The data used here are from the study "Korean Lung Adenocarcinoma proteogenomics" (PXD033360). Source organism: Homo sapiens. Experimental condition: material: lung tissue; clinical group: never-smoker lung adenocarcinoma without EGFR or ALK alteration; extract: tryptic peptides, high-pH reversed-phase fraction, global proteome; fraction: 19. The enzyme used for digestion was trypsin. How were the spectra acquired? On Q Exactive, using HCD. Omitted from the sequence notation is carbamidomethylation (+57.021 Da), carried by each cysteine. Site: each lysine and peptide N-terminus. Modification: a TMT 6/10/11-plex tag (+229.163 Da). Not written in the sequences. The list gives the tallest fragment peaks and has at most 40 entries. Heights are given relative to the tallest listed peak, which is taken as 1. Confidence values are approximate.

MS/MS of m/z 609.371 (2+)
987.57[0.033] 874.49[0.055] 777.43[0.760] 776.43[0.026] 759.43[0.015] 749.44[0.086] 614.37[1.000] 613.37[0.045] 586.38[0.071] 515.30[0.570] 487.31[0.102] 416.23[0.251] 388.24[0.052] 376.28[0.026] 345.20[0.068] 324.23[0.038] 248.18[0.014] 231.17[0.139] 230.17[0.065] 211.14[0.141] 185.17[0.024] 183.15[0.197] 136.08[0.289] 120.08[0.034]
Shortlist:
- DAVVYPILV | almost certain, 99%
Modifications: only the fixed ones
Chemical formula: C56[13C]4H97N10[15N]O15
Backbone bonds with an ion: 7 of 8
Observed mass: 1216.727 Da
Cleavage: one end was not made by the enzyme
Explained peaks: 614.37 [b4], 777.43 [b5], 515.30 [b3], 136.08 [immonium Y], 416.23 [b2], 183.15 [internal-PI-28], 211.14 [internal-PI], 231.17 [y2], 487.31 [a3], 749.44 [a5], 586.38 [a4], 345.20 [b1], 230.17 [cleaved tag], 874.49 [b6], 388.24 [a2], 324.23 [internal-PIL], 987.57 [b7], 759.43 [b5-18]